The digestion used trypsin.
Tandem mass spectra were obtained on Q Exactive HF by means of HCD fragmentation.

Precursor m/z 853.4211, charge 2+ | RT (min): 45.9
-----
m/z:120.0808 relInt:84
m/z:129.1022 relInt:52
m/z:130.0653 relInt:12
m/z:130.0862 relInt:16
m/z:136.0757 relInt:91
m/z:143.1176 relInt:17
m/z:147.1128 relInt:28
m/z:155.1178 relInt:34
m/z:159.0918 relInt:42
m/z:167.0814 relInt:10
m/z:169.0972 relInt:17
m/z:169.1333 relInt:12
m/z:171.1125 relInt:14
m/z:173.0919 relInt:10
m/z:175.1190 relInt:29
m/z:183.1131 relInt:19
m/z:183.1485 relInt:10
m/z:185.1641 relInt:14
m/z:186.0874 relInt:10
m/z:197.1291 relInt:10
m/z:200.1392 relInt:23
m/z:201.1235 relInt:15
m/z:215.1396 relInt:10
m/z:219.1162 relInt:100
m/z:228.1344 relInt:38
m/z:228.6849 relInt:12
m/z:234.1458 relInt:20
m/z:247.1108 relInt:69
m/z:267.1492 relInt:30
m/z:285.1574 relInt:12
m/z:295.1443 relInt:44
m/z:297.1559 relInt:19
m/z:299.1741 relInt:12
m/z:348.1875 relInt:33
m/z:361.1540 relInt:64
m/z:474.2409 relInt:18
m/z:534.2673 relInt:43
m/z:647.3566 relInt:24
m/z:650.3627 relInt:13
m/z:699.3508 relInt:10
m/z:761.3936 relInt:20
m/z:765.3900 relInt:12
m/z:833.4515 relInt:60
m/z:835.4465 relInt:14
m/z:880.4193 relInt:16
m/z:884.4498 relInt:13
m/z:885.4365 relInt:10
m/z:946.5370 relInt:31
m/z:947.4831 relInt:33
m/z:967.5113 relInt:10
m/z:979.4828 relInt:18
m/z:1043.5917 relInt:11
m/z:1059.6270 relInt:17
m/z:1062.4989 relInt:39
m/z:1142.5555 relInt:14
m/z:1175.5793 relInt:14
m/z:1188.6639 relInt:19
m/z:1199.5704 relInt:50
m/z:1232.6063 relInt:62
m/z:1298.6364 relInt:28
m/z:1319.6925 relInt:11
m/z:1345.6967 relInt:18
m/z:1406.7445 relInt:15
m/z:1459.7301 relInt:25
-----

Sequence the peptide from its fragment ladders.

For the precursor at m/z 853.4211 in charge state 2+, the neutral mass is 1704.828 Da.

Take water plus a proton (19.018) as the start and read the y series from the C-terminus:
y1 147.1128: +128.0950 = K
y2 234.1458: +87.0330 = S
y3 348.1875: +114.0417 = N
y4 534.2673: +186.0798 = W
y5 647.3566: +113.0893 = L/I
y6 761.3936: +114.0370 = N
y8 1062.4989: +301.1053 = a gap that may be D + W (this step gives no order)
y9 1175.5793: +113.0804 = L/I
y10 1232.6063: +57.0270 = G
y11 1345.6967: +113.0904 = L/I
y12 1459.7301: +114.0334 = N
Difference between MH+ and the last y ion: 246.10 = a gap that may be M(+15.99) + V (this step gives no order)

Here is the b series, read from the N-terminus and starting from a proton (1.007):
b2 247.1108: +246.1035 = a gap that may be M(+15.99) + V (this step gives no order)
b3 361.1540: +114.0432 = N
b4 474.2409: +113.0869 = L/I

These steps get as far as [246.1035]NLGL[301.1053]NLWNSK, leaving the gaps open. L is written for L/I.

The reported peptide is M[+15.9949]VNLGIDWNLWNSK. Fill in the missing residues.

246.1035 = M[+15.9949]V (calculated 246.104)
301.1053 = DW (calculated 301.106)
Calculated mass 1704.829 Da; observed 1704.828 Da.

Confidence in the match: 99%
Identified fragments:
129.10	y1-H2O
130.09	y1-NH3
147.11	y1
159.09	immonium W
183.11	b2-CH4SO
219.12	a2
234.15	y2
247.11	b2
285.16	internal NLG
297.16	b3-CH4SO
348.19	y3
361.15	b3
474.24	b4
534.27	y4
647.36	y5
761.39	y6
1062.50	y8
1175.58	y9
1232.61	y10
1345.70	y11
1459.73	y12